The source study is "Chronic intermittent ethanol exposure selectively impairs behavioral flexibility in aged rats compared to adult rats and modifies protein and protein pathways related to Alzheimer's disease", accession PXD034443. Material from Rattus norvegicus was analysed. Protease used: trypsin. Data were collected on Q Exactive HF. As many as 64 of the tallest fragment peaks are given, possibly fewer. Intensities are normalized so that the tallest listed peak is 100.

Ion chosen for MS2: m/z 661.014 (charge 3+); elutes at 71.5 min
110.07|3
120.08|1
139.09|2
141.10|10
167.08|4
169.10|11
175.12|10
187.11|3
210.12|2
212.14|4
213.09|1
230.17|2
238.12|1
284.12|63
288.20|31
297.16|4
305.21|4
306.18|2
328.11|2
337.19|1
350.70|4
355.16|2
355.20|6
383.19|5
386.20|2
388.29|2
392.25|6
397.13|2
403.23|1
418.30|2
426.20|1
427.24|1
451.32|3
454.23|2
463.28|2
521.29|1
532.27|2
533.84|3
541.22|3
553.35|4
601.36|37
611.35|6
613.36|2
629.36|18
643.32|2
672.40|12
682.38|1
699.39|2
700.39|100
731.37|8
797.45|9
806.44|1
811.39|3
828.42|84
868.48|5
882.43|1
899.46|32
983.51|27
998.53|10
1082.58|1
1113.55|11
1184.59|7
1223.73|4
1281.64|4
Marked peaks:
m/z 175.12: y1+
m/z 288.20: y2+
m/z 403.23: y3+
m/z 532.27: y4+
m/z 731.37: y6+
m/z 828.42: y7+
m/z 899.46: y8+
m/z 998.53: y9+
m/z 1113.55: y10+
m/z 1184.59: y11+
m/z 1281.64: y12+
m/z 392.25: b1+
m/z 463.28: b2+
m/z 629.36: b4+
m/z 700.39: b5+
m/z 797.45: b6+
m/z 868.48: b7+
m/z 983.51: b8+
m/z 1082.58: b9+
m/z 386.20: y3-NH3+
m/z 811.39: y7-NH3+
m/z 882.43: y8-NH3+
m/z 611.35: b4-H2O+
m/z 682.38: b5-H2O+
m/z 601.36: a4+
m/z 672.40: a5+
m/z 139.09: internal S(-18.01)P-CO
m/z 141.10: internal PA-CO
m/z 167.08: internal S(-18.01)P
m/z 169.10: internal PA
m/z 238.12: internal AS(-18.01)P
m/z 284.12: internal PAD
m/z 297.16: internal PAQ
m/z 337.19: internal PAPA
m/z 355.16: internal APAD
m/z 383.19: internal PADV
m/z 426.20: internal PAQE
m/z 454.23: internal PADVA
m/z 541.22: internal PAQED
m/z 305.21: cleaved tag
Proposed peptide: (+304.21)-SAS(-18.01)PAPADVAPAQEDLR
Estimated confidence: 85%
Share of listed intensity explained: 91%